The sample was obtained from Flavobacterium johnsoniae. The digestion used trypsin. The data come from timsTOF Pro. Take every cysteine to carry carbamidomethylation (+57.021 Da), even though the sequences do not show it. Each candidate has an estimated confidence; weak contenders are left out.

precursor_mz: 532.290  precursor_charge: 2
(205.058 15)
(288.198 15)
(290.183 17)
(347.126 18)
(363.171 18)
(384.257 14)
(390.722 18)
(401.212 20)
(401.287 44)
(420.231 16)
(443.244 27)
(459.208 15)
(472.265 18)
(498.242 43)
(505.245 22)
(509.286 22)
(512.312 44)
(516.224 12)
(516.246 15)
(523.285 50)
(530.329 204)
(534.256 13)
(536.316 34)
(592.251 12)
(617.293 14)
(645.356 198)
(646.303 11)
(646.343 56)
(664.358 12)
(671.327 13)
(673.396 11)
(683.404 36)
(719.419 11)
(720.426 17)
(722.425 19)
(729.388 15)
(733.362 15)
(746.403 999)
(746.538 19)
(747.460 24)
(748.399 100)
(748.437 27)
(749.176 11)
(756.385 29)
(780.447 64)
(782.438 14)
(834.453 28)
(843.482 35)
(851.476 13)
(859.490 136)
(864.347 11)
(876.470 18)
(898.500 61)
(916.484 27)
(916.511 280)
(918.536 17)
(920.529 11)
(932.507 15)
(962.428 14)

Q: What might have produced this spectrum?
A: FGITDELIR (very strong)

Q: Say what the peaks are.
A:
- y3, 401.29
- y4, 530.33
- y5, 645.36
- y6, 746.40
- y7, 859.49
- y8, 916.51
- b5, 534.26
- y3-NH3, 384.26
- y4-H2O, 512.31
- y8-H2O, 898.50
- b5-H2O, 516.25
- a3, 290.18
- parent-H2O²⁺, 523.29
- int. ITDE, 459.21

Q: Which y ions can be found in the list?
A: y3, y4, y5, y6, y7 and y8.

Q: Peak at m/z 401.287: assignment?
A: The peak at m/z 401.287 comes from y3, that is, the last 3 residues (LIR), charge 1+.

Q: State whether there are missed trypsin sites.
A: No missed sites.

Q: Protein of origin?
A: PorT protein (BKM63_08325, A0A1J7BW26), residues 202 to 210 (not unique: other genes encoding it, 1).